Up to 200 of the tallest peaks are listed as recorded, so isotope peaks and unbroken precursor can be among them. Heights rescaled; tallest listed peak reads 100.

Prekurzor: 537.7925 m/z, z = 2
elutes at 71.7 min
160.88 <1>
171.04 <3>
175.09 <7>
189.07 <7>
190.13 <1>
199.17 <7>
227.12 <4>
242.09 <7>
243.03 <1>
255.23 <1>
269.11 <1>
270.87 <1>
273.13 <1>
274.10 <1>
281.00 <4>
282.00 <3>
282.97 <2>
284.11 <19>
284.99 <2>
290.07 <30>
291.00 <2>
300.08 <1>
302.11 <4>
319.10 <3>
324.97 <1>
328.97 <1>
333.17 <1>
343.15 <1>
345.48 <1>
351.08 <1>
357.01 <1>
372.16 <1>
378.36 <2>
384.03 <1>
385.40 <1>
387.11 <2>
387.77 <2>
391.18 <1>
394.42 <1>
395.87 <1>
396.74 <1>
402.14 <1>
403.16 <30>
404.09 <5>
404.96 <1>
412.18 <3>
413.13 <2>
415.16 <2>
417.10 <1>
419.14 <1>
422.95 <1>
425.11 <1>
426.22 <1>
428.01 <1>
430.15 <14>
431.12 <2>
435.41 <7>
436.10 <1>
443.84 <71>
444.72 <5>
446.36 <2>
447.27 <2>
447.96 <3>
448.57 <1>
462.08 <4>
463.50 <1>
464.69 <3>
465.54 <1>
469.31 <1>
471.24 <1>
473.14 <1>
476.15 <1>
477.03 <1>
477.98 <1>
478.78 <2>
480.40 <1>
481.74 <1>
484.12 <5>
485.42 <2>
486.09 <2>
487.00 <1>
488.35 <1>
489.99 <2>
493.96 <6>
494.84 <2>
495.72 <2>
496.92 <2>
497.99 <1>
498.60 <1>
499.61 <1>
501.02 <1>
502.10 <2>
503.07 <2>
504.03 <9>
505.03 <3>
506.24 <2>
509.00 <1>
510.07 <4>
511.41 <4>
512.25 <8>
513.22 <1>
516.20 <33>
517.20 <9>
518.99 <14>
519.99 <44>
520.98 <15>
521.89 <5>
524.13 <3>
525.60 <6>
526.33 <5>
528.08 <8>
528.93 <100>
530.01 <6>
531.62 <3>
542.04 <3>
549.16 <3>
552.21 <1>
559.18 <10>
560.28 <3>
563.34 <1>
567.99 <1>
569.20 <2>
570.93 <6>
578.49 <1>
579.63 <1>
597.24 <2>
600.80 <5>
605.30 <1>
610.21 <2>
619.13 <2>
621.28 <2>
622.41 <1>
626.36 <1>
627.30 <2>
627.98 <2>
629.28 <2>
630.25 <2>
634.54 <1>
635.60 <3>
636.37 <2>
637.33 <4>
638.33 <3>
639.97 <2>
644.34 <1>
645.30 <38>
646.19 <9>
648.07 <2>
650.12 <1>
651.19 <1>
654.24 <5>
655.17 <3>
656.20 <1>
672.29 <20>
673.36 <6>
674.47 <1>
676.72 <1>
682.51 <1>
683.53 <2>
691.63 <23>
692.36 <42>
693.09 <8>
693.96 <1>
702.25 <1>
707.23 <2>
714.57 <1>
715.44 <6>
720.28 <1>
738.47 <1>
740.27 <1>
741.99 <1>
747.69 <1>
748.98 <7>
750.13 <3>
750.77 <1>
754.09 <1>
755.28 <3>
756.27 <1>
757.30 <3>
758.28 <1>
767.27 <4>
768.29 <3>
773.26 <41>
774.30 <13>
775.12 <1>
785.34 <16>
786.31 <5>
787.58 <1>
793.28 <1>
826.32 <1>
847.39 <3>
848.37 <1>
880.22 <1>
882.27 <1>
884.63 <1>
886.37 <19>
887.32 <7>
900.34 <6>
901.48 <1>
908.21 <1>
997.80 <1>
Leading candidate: STLQELLDR (almost certain)
Modifications: none
Formula: C45H79N13O17
Monoisotopic mass: 1073.5717 Da
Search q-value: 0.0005
Observed mass: 1073.570 Da
Fragment annotation:
* 528.93 = precursor-H2O++
* 443.84 = y7++
* 773.26 = y6
* 645.30 = y5
* 516.20 = y4
* 290.07 = y2
* 403.16 = y3
* 672.29 = b6
* 886.37 = y7
* 284.11 = b3-H2O
* 785.34 = b7
* 430.15 = b4
* 774.30 = y6 13C
* 559.18 = b5
* 646.19 = y5 13C
* 517.20 = y4 13C
* 189.07 = b2
* 175.09 = y1
* 887.32 = y7 13C
* 900.34 = b8
* 673.36 = b6 13C
* 404.09 = y3 13C
* 654.24 = b6-H2O
* 786.31 = b7 13C
* 767.27 = b7-H2O
* 302.11 = b3
* 755.28 = y6-H2O
* 560.28 = b5 13C
* 412.18 = b4-H2O
* 171.04 = b2-H2O
* 627.30 = y5-H2O
* 431.12 = b4 13C
* 901.48 = b8 13C
* 756.27 = y6-H2O 13C

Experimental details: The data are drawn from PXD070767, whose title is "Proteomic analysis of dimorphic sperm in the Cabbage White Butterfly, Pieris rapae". Organism(s): Pieris rapae rapae. The sample: health: wild-caught adult male. Cleavage enzyme: trypsin. Fragmentation was carried out by CID, with Orbitrap Fusion Lumos as the instrument. Fragment m/z values are accurate only to about 0.5.